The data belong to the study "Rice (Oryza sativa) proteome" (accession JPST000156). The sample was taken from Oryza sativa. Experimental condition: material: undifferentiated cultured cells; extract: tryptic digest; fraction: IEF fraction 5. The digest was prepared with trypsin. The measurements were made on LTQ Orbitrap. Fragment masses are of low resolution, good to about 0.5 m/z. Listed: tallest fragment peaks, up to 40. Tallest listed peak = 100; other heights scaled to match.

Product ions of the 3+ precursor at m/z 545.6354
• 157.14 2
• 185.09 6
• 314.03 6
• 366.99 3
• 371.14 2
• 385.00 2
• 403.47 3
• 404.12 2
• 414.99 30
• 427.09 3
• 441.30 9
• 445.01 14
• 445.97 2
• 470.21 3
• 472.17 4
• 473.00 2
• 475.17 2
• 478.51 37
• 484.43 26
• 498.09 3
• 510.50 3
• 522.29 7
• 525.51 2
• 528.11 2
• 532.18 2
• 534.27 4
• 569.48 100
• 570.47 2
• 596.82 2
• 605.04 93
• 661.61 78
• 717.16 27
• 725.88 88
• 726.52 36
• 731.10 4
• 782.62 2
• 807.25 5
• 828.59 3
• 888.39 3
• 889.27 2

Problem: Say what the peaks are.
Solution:
- 371.14: y3 +PVR
- 414.99: y7++
- 472.17: y8++ +D
- 569.48: y10++ +GH
- 605.04: y11++ +A
- 661.61: y12++ +L
- 441.30: y12+++
- 725.88: y13++ +E
- 484.43: y13+++
- 185.09: b2 +AL
- 314.03: b3 +E
- 427.09: b4 +L
- 498.09: b5 +A
- 807.25: b8 +GHD
- 731.10: b14++
- 470.21: a5
- 717.16: y13-H2O++ or y13-NH3++

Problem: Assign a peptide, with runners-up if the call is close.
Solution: ALELAGHDLMGRPVR, 99%

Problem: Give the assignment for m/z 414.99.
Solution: Peak at m/z 414.99, assigned y7++: the last 7 residues (LMGRPVR), charge 2+.

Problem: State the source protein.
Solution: Nucleolin 2 (Os04g0620700, Q7XTT4), residues 505 to 519 (not unique: other genes encoding it, 1).

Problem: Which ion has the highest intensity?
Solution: The identity of the m/z 569.48 peak is y10++: the last 10 residues (GHDLMGRPVR), charge 2+.

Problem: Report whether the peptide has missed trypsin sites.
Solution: There are none.